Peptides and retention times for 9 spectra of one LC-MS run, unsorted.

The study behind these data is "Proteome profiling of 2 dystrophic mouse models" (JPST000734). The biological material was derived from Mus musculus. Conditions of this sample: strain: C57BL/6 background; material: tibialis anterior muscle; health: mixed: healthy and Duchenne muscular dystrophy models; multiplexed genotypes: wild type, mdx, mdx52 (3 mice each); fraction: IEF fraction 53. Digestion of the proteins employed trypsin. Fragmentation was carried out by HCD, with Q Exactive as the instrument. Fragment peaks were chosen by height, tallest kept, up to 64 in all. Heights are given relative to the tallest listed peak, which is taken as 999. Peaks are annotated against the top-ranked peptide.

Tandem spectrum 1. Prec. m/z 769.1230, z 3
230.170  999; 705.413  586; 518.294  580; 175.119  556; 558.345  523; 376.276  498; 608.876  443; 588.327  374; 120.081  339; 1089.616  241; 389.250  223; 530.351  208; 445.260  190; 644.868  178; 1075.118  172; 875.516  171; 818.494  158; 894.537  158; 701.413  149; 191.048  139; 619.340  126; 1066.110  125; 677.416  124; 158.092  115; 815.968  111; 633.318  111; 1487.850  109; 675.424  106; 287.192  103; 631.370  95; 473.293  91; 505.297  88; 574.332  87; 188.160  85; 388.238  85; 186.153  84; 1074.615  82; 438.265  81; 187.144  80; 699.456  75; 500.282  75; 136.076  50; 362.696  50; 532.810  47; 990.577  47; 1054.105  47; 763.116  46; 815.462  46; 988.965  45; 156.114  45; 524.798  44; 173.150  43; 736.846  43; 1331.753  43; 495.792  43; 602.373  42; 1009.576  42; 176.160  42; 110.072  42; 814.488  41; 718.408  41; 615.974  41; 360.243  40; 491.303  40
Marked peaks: 120.08 [imm. F] | 158.09 [y1-NH3+] | 175.12 [y1+] | 230.17 [intact tag] | 287.19 [b1+] | 360.24 [a2+] | 388.24 [b2+] | 389.25 [y3+] | 445.26 [b3+] | 473.29 [internal K(+229.16)D] | 495.79 [y6++] | 500.28 [y4-H2O+] | 518.29 [y4+] | 530.35 [a4+] | 558.35 [b4+] | 608.88 [y8++] | 633.32 [y5+] | 677.42 [a5+] | 699.46 [internal DLIK(+229.16)] | 705.41 [b5+] | 763.12 [precursor-H2O+++] | 818.49 [b6+] | 875.52 [b7+] | 894.54 [b13++] | 990.58 [y6+] | 1009.58 [b15++] | 1089.62 [b9+] | 1487.85 [y11+]
Call: (+229.16)-GTGLFIGVDLIK(+229.16)DETLR
Est. probability: 0.99
Eluted at 57.2 min

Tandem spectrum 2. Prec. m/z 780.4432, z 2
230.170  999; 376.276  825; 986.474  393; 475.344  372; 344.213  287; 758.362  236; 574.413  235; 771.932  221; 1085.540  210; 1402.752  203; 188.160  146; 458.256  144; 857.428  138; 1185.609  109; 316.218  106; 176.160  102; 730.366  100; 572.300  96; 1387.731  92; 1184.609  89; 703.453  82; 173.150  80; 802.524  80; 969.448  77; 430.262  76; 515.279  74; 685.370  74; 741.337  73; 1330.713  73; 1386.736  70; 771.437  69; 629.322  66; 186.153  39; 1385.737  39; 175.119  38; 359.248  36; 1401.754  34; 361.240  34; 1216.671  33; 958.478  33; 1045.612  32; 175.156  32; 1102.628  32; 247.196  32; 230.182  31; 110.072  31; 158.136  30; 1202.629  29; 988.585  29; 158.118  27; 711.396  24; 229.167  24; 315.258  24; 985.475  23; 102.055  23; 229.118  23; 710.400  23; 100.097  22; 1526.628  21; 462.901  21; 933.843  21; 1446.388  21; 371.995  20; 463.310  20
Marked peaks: 102.06 [imm. E] | 229.12 [internal EV] | 230.17 [intact tag] | 316.22 [a1+] | 344.21 [b1+] | 359.25 [y1-NH3+] | 376.28 [y1+] | 430.26 [a2+] | 458.26 [b2+] | 475.34 [y2+] | 515.28 [b3+] | 572.30 [b4+] | 574.41 [y3+] | 629.32 [b5+] | 703.45 [y4+] | 730.37 [a6+] | 741.34 [b6-NH3+] | 758.36 [b6+] | 771.44 [precursor-H2O++] | 771.93 [precursor-NH3++] | 802.52 [y5+] | 857.43 [b7+] | 958.48 [a8+] | 969.45 [b8-NH3+] | 986.47 [b8+] | 988.59 [y7+] | 1045.61 [y8+] | 1085.54 [b9+] | 1102.63 [y9+] | 1184.61 [b10+] | 1185.61 [b10+ 13C] | 1216.67 [y10+]
Call: (+229.16)-NNGGGEVEVVK(+229.16)
Est. probability: 0.99
Eluted at 30.2 min

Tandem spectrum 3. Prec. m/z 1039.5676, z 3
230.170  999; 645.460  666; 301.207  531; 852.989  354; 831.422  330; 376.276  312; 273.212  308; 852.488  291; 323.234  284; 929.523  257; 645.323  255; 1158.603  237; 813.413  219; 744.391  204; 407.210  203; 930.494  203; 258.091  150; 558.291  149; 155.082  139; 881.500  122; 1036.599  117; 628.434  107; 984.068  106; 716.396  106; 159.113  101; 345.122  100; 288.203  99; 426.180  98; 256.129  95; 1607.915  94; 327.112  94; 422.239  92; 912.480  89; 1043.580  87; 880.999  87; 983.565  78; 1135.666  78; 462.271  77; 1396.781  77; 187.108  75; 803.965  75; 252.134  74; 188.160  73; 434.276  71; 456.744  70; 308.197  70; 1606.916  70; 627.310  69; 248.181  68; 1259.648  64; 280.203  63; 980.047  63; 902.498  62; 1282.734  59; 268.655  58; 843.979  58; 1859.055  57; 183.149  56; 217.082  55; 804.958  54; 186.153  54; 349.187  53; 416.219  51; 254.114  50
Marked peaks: 155.08 [internal PG] | 159.11 [internal SV-CO] | 187.11 [internal SV] | 217.08 [internal DT] | 230.17 [intact tag] | 252.13 [internal PGP] | 256.13 [internal TPG] | 258.09 [internal PC(+57.02)] | 273.21 [a1+] | 301.21 [b1+] | 308.20 [internal PPI] | 323.23 [y3++] | 327.11 [internal PC(+57.02)S-H2O] | 345.12 [internal PC(+57.02)S] | 349.19 [internal PGPP] | 376.28 [y1+] | 422.24 [internal PPIN] | 462.27 [internal PGPPI] | 558.29 [b3+] | 627.31 [b4-H2O+] | 628.43 [y3-NH3+] | 645.32 [b4+] | 645.46 [y3+] | 716.40 [a5+] | 744.39 [b5+] | 803.97 [y11++] | 813.41 [b6-H2O+] | 831.42 [b6+] | 843.98 [y12-NH3++] | 852.49 [y12++] | 852.99 [y12++ 13C] | 881.00 [y13++] | 881.50 [y13++ 13C] | 902.50 [a7+] | 912.48 [b7-H2O+] | 929.52 [y14++] | 930.49 [b7+] | 980.05 [y15++] | 1036.60 [y6+] | 1043.58 [b8+] | 1135.67 [y7+] | 1158.60 [b9+] | 1259.65 [b10+] | 1282.73 [y8+] | 1396.78 [y9+] | 1606.92 [y11+] | 1607.92 [y11+ 13C]
Call: (+229.16)-APC(+57.02)SVSVLDTPGPPINFVFEDIRK(+229.16)
Est. probability: 0.99
Eluted at 57.7 min

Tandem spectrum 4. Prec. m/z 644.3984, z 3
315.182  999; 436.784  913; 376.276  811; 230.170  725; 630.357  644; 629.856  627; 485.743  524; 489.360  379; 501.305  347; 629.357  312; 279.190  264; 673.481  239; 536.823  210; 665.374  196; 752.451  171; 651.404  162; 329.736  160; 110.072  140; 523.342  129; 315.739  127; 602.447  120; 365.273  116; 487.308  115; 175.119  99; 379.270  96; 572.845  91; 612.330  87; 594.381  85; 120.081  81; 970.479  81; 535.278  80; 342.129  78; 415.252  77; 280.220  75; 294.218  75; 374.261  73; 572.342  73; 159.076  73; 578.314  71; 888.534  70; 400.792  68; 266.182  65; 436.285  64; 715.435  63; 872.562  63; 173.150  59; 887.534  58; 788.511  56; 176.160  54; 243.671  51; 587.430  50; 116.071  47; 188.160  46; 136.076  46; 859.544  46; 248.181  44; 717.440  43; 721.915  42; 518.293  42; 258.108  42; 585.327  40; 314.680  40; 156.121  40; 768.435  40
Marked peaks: 230.17 [intact tag] | 258.11 [internal AAD] | 294.22 [b1++] | 329.74 [b2++] | 376.28 [y1+] | 379.27 [b3++] | 436.78 [b4++] | 489.36 [y2+] | 501.31 [b5++] | 536.82 [b6++] | 572.34 [b7++] | 572.85 [b7++ 13C] | 587.43 [b1+] | 602.45 [y3+] | 629.86 [b8++] | 630.36 [b8++ 13C] | 665.37 [b9++] | 673.48 [y4+] | 721.92 [b10++] | 788.51 [y5+] | 859.54 [y6+] | 872.56 [b4+]
Call: (+229.16)-K(+229.16)AVDEAADALLK(+229.16)
Est. probability: 0.99
Eluted at 46.6 min

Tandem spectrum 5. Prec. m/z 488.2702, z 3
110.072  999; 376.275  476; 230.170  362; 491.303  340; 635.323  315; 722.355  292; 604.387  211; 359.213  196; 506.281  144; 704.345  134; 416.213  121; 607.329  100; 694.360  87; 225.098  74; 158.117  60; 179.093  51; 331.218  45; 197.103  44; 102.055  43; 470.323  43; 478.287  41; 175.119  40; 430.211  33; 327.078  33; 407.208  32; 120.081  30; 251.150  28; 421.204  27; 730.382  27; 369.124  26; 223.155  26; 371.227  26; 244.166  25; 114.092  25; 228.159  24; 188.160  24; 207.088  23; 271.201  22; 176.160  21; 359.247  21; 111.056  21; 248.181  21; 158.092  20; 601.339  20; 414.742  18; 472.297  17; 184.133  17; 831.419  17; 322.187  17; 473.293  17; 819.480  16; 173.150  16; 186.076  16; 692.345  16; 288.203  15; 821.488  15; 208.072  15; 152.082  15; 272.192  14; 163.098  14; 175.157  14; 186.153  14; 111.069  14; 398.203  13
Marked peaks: 102.06 [imm. E] | 110.07 [imm. H] | 120.08 [imm. F] | 197.10 [internal SH-CO] | 207.09 [internal SH-H2O] | 223.16 [internal HL-CO] | 225.10 [internal SH] | 230.17 [intact tag] | 251.15 [internal HL] | 331.22 [a1+] | 359.21 [b1+] | 359.25 [y1-NH3+] | 371.23 [y4++] | 376.28 [y1+] | 414.74 [y5++] | 421.20 [b5-H2O++] | 430.21 [b5++] | 473.29 [y2-H2O+] | 478.29 [a2+] | 491.30 [y2+] | 506.28 [b2+] | 604.39 [y3+] | 607.33 [a3+] | 635.32 [b3+] | 694.36 [a4+] | 704.35 [b4-H2O+] | 722.36 [b4+]
Call: (+229.16)-EFESHLDK(+229.16)
Est. probability: 0.99
Eluted at 29.8 min

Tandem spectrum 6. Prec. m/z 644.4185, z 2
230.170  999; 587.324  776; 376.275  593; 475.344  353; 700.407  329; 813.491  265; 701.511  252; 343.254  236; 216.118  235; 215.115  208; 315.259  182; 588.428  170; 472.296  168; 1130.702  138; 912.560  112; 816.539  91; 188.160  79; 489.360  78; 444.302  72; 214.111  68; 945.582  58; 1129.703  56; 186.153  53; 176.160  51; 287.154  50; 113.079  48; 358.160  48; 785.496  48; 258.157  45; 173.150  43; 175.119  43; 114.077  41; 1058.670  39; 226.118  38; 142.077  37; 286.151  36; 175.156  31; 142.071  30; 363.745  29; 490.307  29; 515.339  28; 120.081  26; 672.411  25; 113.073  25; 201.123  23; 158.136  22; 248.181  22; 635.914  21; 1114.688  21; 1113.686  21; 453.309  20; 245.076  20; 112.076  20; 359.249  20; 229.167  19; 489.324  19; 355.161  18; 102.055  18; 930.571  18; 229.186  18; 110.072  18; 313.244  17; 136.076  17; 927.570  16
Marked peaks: 102.06 [imm. E] | 230.17 [intact tag] | 245.08 [internal ED] | 315.26 [a1+] | 343.25 [b1+] | 358.16 [internal EDL] | 359.25 [y1-NH3+] | 376.28 [y1+] | 444.30 [a2+] | 472.30 [b2+] | 475.34 [y2+] | 587.32 [b3+] | 588.43 [y3+] | 672.41 [a4+] | 700.41 [b4+] | 701.51 [y4+] | 785.50 [a5+] | 813.49 [b5+] | 816.54 [y5+] | 912.56 [b6+] | 927.57 [y6-H2O+] | 945.58 [y6+]
Call: (+229.16)-LEDLIVK(+229.16)
Est. probability: 0.99
Eluted at 53.0 min

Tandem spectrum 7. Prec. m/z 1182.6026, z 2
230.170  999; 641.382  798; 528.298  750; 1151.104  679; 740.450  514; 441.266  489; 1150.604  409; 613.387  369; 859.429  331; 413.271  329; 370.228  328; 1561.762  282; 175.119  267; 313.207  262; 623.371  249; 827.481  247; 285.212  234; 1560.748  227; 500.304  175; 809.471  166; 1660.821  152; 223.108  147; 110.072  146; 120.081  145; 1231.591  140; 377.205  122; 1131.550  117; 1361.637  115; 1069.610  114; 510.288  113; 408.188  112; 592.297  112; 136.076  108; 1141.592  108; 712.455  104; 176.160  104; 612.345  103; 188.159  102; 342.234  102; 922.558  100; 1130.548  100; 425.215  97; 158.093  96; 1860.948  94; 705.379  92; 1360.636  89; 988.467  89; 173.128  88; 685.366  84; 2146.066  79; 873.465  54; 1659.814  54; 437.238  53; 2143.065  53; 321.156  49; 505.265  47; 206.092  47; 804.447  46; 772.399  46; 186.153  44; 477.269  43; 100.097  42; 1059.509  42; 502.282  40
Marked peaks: 120.08 [imm. F] | 136.08 [imm. Y] | 158.09 [y1-NH3+] | 175.12 [y1+] | 230.17 [intact tag] | 321.16 [y2-NH3+] | 370.23 [b2-CH4SO+] | 377.21 [b1+] | 408.19 [y3-NH3+] | 425.22 [y3+] | 441.27 [b3-CH4SO+] | 477.27 [a3+] | 505.27 [b3+] | 528.30 [b4-CH4SO+] | 592.30 [b4+] | 641.38 [b5-CH4SO+] | 685.37 [y5+] | 705.38 [b5+] | 740.45 [b6-CH4SO+] | 772.40 [y6+] | 804.45 [b6+] | 827.48 [b7-CH4SO+] | 859.43 [y7+] | 873.47 [b7-H2O+] | 988.47 [y8+] | 1059.51 [y9+] | 1069.61 [b9-CH4SO+] | 1130.55 [y10+] | 1131.55 [y10+ 13C] | 1150.60 [precursor-CH4SO++] | 1151.10 [precursor-CH4SO++ 13C] | 1231.59 [y11+] | 1360.64 [y12+] | 1361.64 [y12+ 13C] | 1560.75 [y14+] | 1561.76 [y14+ 13C] | 1659.81 [y15+]
Call: (+229.16)-M(+15.99)GASLVSIETAAESSFLSYR
Est. probability: 0.99
Eluted at 58.3 min

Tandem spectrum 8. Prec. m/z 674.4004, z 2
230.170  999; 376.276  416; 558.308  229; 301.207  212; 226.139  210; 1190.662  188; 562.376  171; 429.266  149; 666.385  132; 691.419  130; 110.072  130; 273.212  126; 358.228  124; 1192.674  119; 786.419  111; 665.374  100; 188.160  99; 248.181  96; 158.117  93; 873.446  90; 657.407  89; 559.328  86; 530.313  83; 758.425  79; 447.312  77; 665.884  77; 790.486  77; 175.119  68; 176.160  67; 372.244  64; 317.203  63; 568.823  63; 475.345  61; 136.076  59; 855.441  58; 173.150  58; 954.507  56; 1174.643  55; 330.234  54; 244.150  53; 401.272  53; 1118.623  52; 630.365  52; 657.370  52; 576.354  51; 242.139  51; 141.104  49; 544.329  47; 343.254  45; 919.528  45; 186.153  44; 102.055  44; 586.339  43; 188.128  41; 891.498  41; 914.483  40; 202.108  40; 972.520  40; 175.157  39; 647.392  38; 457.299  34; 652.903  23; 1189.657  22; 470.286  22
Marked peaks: 102.06 [imm. E] | 230.17 [intact tag] | 273.21 [a1+] | 301.21 [b1+] | 376.28 [y1+] | 401.27 [a2+] | 429.27 [b2+] | 475.35 [y2+] | 530.31 [a3+] | 558.31 [b3+] | 562.38 [y3+] | 657.37 [b4+] | 665.88 [precursor-NH3++] | 691.42 [y4+] | 758.43 [a5+] | 786.42 [b5+] | 790.49 [y5+] | 855.44 [b6-H2O+] | 873.45 [b6+] | 919.53 [y6+] | 954.51 [b7-H2O+] | 972.52 [b7+]
Call: (+229.16)-AQEVESVK(+229.16)
Est. probability: 0.99
Eluted at 28.6 min

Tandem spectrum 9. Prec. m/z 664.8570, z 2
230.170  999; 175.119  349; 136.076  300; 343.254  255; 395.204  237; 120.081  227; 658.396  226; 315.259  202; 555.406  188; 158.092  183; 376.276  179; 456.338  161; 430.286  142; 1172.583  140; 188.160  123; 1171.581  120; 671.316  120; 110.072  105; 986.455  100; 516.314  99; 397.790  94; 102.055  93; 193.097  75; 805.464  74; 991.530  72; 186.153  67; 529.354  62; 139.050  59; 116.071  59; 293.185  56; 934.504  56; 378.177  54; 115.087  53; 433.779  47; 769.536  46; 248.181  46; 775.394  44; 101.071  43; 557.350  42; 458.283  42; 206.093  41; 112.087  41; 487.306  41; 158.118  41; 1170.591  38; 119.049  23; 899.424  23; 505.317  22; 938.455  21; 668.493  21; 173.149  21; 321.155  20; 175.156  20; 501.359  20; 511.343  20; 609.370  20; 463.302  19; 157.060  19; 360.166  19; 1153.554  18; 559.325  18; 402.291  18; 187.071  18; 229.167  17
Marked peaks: 102.06 [imm. E] | 112.09 [imm. R-NH3] | 120.08 [imm. F] | 136.08 [imm. Y] | 158.09 [y1-NH3+] | 175.12 [y1+] | 187.07 [internal EG] | 230.17 [intact tag] | 315.26 [a1+] | 321.16 [y2-NH3+] | 343.25 [b1+] | 378.18 [y3-NH3+] | 395.20 [y3+] | 402.29 [a2+] | 430.29 [b2+] | 501.36 [a3+] | 511.34 [b3-H2O+] | 529.35 [b3+] | 658.40 [b4+] | 671.32 [y5+] | 805.46 [b5+] | 899.42 [y7+] | 934.50 [b6+] | 986.46 [y8+] | 991.53 [b7+]
Call: (+229.16)-ISVEFEGYR
Est. probability: 0.99
Eluted at 46.0 min